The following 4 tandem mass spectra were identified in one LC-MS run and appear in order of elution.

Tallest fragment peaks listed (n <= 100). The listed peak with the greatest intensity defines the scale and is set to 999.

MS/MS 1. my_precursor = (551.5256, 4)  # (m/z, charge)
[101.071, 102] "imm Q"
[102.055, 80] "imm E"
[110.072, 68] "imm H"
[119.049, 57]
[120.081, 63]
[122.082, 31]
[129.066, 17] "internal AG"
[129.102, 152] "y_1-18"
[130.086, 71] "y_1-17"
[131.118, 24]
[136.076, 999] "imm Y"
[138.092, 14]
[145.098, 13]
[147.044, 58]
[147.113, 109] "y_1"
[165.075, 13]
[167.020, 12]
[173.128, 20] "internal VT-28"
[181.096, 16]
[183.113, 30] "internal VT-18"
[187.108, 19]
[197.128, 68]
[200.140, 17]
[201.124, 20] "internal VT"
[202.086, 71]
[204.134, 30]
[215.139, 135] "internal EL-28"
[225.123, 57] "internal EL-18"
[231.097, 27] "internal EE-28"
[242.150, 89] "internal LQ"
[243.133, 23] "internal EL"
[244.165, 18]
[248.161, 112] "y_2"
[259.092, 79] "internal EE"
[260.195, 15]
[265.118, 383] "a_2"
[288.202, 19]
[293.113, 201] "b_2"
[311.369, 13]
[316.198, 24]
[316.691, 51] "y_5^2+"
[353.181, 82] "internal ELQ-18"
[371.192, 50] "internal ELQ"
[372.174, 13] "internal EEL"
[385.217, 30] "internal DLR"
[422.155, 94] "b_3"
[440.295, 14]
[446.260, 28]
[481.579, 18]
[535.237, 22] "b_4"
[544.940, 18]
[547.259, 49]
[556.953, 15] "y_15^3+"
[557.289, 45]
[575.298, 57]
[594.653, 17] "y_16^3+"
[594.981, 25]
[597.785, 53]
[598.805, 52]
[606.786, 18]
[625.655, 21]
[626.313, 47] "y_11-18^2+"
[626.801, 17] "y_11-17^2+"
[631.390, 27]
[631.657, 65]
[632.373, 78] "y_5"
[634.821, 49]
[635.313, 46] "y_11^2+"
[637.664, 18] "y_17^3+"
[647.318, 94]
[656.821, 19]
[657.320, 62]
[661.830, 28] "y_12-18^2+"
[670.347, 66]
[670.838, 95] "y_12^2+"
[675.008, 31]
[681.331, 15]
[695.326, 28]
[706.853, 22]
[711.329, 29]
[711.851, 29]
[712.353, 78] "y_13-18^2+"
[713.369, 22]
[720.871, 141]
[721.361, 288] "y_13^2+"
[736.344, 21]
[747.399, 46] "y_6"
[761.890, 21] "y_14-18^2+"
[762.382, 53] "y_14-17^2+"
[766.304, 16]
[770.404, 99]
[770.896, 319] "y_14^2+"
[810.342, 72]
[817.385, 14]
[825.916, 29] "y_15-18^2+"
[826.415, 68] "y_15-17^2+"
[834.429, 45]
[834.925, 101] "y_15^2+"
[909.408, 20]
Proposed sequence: YEELQVTAGRHGDDLRN(+0.98)TK, probability 99%
Chemical formula: C92H147N29O34 | Precursor error: +3.1 ppm | Residues whose order the peaks leave open: Y1-E2, G9-D13, L15-N17

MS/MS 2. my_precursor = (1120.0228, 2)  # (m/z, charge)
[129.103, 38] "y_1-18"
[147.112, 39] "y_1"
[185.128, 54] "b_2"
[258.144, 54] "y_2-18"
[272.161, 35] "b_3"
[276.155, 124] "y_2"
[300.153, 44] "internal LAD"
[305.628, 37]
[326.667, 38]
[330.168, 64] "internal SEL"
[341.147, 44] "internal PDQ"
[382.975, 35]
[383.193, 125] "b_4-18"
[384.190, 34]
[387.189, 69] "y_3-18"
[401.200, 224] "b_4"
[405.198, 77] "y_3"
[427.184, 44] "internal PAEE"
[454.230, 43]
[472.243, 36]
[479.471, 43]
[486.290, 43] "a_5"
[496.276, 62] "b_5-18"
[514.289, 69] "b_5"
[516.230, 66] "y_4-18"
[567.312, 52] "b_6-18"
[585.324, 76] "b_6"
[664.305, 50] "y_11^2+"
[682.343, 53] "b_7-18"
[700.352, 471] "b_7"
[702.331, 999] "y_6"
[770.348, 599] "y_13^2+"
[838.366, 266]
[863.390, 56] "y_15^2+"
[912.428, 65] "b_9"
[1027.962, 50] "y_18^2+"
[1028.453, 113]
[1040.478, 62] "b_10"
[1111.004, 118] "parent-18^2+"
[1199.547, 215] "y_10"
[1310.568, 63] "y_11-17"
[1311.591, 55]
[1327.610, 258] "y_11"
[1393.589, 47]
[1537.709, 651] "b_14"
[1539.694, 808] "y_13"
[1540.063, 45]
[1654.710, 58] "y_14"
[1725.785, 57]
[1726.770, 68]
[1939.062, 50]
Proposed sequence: LASELADPDQPREDPAEEEK, probability 99%
Chemical formula: C93H147N25O39 | Precursor error: +1.0 ppm | Residues whose order the peaks leave open: L1-A2, P8-D9, P11-D14, P15-E17

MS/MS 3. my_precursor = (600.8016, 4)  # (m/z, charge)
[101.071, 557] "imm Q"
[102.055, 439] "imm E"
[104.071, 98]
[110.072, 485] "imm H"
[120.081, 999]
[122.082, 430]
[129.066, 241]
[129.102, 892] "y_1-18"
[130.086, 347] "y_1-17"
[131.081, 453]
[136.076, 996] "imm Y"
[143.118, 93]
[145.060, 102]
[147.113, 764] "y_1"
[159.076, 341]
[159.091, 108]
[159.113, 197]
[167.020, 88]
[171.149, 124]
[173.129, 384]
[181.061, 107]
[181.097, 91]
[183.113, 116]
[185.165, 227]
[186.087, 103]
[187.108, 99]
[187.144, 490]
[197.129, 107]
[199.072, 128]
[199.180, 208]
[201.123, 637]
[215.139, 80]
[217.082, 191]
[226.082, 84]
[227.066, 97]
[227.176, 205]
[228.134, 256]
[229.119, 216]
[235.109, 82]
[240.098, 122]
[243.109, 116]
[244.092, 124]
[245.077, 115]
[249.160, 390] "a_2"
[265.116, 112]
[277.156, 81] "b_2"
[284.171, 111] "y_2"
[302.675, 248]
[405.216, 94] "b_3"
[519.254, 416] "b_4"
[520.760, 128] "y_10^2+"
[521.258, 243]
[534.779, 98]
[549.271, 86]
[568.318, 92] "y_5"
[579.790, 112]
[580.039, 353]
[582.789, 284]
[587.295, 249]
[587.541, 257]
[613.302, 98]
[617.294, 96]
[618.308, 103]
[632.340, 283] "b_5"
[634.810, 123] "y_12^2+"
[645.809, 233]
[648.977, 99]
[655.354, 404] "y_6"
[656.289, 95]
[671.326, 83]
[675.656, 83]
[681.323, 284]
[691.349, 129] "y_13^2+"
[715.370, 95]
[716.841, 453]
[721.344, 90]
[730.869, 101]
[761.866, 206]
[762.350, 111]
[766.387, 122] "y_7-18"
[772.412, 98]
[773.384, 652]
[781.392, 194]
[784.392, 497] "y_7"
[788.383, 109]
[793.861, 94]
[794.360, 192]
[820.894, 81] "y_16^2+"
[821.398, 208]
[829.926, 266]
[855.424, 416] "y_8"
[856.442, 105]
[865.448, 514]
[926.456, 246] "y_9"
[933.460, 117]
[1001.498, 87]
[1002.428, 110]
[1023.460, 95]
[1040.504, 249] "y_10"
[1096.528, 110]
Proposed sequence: IYQNIQDGSLDLNAAESGVQHK, probability 99%
Chemical formula: C102H162N30O37 | Precursor error: +2.3 ppm | Residues whose order the peaks leave open: I1-Y2, D7-S9, D11-L12, G18-Q20

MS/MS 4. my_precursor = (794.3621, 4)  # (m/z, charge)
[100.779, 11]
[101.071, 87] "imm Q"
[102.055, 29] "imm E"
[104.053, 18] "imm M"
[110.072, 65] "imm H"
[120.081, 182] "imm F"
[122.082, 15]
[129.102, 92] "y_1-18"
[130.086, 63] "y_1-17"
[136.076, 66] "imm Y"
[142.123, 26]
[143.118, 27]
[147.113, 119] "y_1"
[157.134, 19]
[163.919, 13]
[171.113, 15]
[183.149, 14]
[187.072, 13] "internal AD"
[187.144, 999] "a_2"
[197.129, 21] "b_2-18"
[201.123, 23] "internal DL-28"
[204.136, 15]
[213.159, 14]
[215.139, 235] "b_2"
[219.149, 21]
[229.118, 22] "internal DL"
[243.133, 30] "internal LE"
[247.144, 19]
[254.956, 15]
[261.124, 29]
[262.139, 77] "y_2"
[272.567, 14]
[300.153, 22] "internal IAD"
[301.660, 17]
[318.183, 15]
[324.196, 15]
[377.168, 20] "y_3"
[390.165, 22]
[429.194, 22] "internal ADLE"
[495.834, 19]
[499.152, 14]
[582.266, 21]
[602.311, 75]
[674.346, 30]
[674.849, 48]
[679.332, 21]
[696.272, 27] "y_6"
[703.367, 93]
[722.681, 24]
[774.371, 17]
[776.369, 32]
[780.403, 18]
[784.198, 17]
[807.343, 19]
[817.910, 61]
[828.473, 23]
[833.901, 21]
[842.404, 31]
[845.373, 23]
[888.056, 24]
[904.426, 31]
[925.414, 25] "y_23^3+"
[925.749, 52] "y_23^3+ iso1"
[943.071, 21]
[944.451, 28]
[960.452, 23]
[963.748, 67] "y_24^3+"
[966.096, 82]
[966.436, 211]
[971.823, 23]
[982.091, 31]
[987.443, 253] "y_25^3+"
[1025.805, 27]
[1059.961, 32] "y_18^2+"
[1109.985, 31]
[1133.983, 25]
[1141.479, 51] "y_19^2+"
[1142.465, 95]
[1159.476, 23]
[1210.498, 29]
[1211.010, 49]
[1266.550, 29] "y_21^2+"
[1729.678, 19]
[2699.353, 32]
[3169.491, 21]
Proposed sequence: TIADLELHYQEFIRNSQGSEM(+15.99)FGDDDK, probability 90%
Chemical formula: C136H204N36O50S | Precursor error: -1.7 ppm | Residues whose order the peaks leave open: T1-I2, L5-E6, L7-H8, Q10-M21, F22-D24

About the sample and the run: The sample originates from Homo sapiens. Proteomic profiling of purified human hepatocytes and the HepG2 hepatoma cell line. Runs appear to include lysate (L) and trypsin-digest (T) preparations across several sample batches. Recorded for this sample: method: Q Exactive, LC-MS/MS. For digestion, trypsin was used. The fragmentation method was HCD.